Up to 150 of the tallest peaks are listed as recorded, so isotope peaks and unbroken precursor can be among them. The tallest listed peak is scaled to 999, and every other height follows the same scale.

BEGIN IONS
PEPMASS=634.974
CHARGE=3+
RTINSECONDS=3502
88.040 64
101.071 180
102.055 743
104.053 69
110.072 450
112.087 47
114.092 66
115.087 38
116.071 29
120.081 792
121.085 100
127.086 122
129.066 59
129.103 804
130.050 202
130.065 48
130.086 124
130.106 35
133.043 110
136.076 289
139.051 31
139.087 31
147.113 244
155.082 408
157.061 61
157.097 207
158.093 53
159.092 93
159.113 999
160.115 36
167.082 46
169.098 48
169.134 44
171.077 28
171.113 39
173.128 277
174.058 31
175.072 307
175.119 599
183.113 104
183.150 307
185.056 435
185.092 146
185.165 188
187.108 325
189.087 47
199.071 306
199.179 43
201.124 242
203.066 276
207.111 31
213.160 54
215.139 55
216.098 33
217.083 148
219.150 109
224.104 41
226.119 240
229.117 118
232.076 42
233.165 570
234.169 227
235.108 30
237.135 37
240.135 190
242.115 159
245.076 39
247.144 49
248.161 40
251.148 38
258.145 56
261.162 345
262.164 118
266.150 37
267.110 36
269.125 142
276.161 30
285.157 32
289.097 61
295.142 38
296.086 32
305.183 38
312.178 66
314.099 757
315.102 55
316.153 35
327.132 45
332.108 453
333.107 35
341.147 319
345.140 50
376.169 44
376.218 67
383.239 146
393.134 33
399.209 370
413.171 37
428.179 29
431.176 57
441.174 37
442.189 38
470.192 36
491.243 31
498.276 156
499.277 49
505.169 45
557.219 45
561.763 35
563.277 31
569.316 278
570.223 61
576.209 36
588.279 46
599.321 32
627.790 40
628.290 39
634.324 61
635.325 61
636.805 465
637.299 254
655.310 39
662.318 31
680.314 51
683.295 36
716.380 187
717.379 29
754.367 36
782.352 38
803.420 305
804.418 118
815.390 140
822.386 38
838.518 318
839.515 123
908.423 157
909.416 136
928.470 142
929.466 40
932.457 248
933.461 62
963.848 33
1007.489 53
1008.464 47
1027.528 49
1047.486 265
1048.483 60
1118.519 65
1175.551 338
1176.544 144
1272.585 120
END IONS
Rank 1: DSEVLSPGADESFAVSHR
Confidence in the match: confident, 99%
Other possibilities: n/a
Theoretical neutral mass: 1901.8755 Da
Bonds covered: 16 of 17
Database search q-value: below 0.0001
Precursor neutral mass: 1901.900 Da
Residues the ladder does not order: D1-S2
Assignments: y(1) 175.12, y(2) 312.18, y(3) 399.21, y(4) 498.28, y(5) 569.32, y(5)++ 285.16, y(6) 716.38, y(7) 803.42, y(8) 932.46, y(9) 1047.49, y(10) 1118.52, y(11) 1175.55, y(11)++ 588.28, y(12) 1272.59, y(12)++ 636.81, y(13)++ 680.31, b(2) 203.07, b(3) 332.11, b(4) 431.18, y(1)-NH3 158.09, y(5)-H2O++ 276.16, y(12)-H2O++ 627.79, b(2)-H2O 185.06, b(3)-H2O 314.10, b(4)-H2O 413.17, a(1) 88.04, a(2) 175.07, internal SPG-H2O 224.10, internal PGA 226.12, internal AVS-H2O 240.14, internal SPG 242.12, internal AVS 258.15, internal PGAD 341.15, internal PGADES 557.22, immonium E 102.06, immonium H 110.07, immonium R-NH3 112.09, immonium F 120.08, immonium F M+1 121.09, b(3)-H2O M+1 315.10, y(4) M+1 499.28, y(12)-H2O++ M+1 628.29, y(6) M+1 717.38, y(7) M+1 804.42, y(8) M+1 933.46, y(9) M+1 1048.48

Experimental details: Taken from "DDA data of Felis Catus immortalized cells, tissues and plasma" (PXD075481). The sample under study is from Felis catus. Sample conditions: material: brain tissue; health: healthy. The peptides come from proteins digested with trypsin. MS/MS on Q Exactive HF, fragmentation by HCD.